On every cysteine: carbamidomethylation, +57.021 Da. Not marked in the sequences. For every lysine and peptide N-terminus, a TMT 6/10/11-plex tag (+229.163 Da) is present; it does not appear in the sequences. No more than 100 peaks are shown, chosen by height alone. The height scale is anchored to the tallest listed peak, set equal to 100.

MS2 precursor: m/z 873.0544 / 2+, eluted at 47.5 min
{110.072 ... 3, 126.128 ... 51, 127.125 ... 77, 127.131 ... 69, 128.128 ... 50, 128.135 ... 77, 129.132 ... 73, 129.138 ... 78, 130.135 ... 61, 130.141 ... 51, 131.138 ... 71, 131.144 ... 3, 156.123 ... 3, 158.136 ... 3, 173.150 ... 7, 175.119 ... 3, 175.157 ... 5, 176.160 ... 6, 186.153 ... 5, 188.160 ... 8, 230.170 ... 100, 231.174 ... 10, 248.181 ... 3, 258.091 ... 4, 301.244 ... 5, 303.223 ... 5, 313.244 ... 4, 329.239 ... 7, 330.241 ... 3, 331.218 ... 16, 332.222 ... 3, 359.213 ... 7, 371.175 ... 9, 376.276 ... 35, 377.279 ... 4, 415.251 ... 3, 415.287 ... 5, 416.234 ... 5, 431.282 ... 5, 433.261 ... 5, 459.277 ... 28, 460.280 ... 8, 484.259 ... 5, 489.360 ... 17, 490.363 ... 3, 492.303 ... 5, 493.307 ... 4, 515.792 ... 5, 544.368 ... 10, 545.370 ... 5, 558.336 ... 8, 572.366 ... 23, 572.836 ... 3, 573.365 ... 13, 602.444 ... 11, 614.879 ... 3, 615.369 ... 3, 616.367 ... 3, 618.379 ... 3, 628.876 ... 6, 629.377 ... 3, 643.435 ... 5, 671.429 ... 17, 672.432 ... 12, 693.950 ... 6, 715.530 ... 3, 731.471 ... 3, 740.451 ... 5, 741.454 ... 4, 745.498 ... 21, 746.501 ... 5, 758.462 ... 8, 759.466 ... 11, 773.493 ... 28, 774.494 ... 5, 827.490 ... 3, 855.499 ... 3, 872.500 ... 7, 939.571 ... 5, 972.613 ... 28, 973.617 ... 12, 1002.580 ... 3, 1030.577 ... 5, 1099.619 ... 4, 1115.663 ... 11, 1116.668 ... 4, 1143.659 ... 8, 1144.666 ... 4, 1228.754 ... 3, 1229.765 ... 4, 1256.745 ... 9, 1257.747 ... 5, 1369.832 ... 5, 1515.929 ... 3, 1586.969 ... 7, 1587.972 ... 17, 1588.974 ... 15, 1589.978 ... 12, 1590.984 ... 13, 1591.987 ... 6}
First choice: EGKPCIIIK (confidence 99%)
Mods: only the fixed ones
Chemical formula: C71[13C]12H144N15[15N]3O19S
Calculated monoisotopic mass: 1744.0889 Da
Mass error: +3.0 ppm
Bonds covered: 7 of 8
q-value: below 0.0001
Protein's organism: Mus musculus
Observed mass: 1744.094 Da
Order not fixed by the main ion series: P4-C5
Peak labels: tag reporter 126.128, tag reporter 127.125, tag reporter 127.131, tag reporter 128.128, tag reporter 128.135, tag reporter 129.132, tag reporter 129.138, tag reporter 130.135, tag reporter 130.141, tag reporter 131.138, tag reporter 131.144, intact tag 230.170, intact tag M+1 231.174, a1 331.218, a1 M+1 332.222, b1 359.213, internal-PCI 371.175, y1 376.276, y1 M+1 377.279, b2 416.234, internal-PCII 484.259, y2 489.360, y2 M+1 490.363, b5++ 515.792, y3 602.444, b7++ 628.876, b7++ M+1 629.377, y8++ 693.950, y4 715.530, a3 745.498, a3 M+1 746.501, b3 773.493, b3 M+1 774.494, y6 972.613, y6 M+1 973.617, a5 1002.580, b5 1030.577, a6 1115.663, a6 M+1 1116.668, b6 1143.659, b6 M+1 1144.666, a7 1228.754, a7 M+1 1229.765, b7 1256.745, b7 M+1 1257.747, b8 1369.832

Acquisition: Source organism: Mus musculus. Sample details: material: skeletal muscle. Cleavage enzyme: trypsin. Mass spectrometer used: Q Exactive HF.